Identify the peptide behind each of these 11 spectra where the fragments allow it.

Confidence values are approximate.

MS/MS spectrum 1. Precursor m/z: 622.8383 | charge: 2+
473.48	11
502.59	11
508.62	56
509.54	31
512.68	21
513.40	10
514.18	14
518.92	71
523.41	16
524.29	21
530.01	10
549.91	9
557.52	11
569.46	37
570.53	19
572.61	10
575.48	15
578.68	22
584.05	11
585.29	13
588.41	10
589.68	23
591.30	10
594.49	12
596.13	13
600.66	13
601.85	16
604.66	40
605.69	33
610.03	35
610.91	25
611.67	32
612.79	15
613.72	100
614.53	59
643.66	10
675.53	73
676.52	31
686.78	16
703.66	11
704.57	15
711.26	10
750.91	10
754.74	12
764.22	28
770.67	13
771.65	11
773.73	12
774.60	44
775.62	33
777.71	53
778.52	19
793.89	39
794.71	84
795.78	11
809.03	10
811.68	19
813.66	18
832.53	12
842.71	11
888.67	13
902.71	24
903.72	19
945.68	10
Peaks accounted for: nothing assigned
Proposed sequence: unidentified

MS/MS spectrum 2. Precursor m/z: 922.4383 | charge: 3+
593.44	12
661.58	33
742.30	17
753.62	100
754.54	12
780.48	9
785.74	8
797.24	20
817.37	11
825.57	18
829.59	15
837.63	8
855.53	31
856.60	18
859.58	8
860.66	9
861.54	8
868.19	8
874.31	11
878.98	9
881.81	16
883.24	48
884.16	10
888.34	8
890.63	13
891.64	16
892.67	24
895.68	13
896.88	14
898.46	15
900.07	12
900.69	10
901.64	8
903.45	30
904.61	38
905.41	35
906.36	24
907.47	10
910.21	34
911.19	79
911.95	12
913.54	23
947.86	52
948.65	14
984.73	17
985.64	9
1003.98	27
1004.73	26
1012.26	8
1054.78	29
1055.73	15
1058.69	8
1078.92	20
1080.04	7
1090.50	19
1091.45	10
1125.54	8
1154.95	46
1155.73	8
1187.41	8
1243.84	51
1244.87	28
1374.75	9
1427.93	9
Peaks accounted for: nothing assigned
Proposed sequence: unidentified

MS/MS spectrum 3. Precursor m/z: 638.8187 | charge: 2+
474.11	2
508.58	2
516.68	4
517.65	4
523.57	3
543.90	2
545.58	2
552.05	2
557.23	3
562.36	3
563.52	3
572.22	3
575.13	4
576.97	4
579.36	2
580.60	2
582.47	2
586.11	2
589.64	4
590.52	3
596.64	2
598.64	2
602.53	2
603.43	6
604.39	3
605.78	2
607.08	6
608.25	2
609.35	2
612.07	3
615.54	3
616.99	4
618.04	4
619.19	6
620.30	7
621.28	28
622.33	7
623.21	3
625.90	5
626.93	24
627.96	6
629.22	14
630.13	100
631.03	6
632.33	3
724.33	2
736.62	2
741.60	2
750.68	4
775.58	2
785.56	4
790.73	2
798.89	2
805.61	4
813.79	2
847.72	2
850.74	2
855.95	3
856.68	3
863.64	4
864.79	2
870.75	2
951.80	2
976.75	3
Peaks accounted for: nothing assigned
Proposed sequence: none found

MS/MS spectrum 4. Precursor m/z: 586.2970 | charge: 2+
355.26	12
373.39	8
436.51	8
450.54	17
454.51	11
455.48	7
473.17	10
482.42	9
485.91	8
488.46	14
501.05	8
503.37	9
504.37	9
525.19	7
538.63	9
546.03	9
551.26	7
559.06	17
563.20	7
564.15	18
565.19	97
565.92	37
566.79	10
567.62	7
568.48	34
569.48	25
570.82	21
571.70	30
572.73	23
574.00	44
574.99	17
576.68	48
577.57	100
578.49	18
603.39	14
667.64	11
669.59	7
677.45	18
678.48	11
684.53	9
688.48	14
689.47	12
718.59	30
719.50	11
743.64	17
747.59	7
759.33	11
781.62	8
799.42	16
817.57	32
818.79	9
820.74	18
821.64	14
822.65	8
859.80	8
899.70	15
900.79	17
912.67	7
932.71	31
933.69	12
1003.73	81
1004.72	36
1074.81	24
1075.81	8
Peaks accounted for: nothing assigned
Proposed sequence: none found

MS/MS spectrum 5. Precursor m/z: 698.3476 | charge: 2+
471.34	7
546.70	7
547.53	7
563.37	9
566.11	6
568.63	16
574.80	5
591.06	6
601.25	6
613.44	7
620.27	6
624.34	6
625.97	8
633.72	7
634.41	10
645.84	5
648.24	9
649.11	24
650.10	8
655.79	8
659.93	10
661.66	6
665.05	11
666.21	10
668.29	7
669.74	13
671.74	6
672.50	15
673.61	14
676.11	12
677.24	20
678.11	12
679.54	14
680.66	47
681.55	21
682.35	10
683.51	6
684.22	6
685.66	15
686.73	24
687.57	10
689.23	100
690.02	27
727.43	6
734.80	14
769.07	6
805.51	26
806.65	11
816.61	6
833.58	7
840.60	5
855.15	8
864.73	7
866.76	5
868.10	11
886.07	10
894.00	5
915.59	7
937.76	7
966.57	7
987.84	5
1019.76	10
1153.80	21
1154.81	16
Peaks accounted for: precursor-H2O++ (689.23), y11 (1153.80), y11 isotope (1154.81), y5 (563.37)
Proposed sequence: LETDSSTVTTVDK
Assignment confidence: unlikely, 30%
Also possible: something unlisted (likely, 70%)

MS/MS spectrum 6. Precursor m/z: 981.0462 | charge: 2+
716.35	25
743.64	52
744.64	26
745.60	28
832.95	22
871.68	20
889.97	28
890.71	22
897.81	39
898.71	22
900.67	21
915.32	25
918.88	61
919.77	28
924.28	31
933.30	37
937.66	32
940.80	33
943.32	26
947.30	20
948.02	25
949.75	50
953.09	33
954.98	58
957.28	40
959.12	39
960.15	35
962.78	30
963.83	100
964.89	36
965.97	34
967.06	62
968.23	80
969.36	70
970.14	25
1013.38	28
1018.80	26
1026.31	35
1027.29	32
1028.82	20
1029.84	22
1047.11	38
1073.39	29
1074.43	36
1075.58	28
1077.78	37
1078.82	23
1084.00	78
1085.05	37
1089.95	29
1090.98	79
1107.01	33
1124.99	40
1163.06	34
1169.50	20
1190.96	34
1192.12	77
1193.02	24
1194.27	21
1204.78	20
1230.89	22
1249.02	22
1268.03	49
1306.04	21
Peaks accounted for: nothing assigned
Proposed sequence: unassigned

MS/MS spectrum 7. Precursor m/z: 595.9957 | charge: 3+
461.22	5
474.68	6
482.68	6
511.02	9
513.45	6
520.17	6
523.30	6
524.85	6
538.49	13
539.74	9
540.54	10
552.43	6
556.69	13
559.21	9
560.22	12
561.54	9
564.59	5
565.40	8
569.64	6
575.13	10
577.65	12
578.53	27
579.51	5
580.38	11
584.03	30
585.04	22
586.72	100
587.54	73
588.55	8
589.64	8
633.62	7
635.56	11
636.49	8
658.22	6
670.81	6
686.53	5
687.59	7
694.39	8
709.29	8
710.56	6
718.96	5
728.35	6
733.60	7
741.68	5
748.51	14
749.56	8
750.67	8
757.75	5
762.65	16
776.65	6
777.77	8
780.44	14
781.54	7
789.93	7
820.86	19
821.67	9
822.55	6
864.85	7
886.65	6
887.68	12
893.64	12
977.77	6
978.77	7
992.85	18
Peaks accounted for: nothing assigned
Proposed sequence: unidentified

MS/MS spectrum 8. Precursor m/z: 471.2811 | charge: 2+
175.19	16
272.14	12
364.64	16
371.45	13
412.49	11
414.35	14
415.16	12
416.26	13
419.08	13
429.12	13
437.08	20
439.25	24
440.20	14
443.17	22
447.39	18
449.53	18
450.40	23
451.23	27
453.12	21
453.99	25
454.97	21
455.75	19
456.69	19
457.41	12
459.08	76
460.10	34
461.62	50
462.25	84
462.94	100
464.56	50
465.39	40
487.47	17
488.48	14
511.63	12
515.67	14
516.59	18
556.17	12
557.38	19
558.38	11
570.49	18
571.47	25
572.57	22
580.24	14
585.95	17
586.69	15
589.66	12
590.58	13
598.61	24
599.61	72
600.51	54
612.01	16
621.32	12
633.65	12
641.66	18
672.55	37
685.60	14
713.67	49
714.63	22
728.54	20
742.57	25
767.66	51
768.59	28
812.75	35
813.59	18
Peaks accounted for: nothing assigned
Proposed sequence: unidentified

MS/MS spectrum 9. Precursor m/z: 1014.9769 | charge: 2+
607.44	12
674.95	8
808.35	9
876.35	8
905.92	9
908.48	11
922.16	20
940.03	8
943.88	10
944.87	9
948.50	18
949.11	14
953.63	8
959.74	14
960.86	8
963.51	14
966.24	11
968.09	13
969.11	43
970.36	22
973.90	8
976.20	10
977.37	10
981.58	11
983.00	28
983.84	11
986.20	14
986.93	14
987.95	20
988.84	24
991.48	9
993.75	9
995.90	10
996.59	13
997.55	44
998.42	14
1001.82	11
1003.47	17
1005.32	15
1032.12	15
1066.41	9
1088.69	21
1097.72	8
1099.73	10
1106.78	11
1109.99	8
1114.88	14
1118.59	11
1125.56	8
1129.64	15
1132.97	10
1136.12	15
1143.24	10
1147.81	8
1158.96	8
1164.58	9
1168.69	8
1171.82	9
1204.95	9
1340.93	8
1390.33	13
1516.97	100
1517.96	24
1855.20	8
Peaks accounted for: y8-NH3 (970.36), b6 (607.44)
Proposed sequence: TYAASLPSNHEGIM(ox)EHQK
Assignment confidence: unlikely, 25%
Also possible: something unlisted (likely, 75%)

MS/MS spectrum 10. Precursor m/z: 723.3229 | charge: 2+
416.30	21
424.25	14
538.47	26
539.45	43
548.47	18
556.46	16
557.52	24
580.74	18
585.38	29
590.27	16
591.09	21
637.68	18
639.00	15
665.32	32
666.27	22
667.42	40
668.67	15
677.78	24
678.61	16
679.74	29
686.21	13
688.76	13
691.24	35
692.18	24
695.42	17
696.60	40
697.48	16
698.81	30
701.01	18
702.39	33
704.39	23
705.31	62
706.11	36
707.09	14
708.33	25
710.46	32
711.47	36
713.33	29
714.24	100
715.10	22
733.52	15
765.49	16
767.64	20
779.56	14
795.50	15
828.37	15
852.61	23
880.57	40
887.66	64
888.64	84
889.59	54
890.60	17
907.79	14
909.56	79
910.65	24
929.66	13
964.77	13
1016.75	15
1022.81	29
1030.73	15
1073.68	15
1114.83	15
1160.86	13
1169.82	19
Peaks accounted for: precursor-H2O++ (714.24), y8 (880.57), b6 (713.33), y4 (416.30), y7 (733.52), b7 (828.37)
Proposed sequence: SPM(ox)SFFDTTPSGR
Assignment confidence: possible, 60%
Also possible: something unlisted (possible, 40%)

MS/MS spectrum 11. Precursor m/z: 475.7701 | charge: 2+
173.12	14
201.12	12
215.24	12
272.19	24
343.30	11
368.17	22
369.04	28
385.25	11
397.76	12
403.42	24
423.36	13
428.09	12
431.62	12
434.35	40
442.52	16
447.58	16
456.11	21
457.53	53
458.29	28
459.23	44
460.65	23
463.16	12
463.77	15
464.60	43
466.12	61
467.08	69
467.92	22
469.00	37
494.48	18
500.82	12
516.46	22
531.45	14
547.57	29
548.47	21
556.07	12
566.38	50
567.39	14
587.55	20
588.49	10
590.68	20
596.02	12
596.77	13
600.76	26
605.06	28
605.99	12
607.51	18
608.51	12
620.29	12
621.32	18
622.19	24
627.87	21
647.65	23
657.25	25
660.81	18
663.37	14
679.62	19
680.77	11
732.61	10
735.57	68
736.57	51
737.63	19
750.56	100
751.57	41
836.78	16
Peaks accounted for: y6 (750.56), precursor-H2O++ (467.08), y4 (566.38), y6 isotope (751.57), b3 (272.19), y3 (403.42), y5 (679.62), a2 (173.12), y4 isotope (567.39), b2 (201.12), y5 isotope (680.77), b4 (385.25)
Proposed sequence: SIALYLDR
Assignment confidence: possible, 50%
Also possible: something unlisted (possible, 50%)

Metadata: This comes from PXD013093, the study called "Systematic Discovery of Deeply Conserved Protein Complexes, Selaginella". Species sampled: Selaginella moellendorffii. Protein cleavage by trypsin. Tandem mass spectra were obtained on Orbitrap Fusion Lumos. Expect fragment mass errors of up to 0.5 m/z.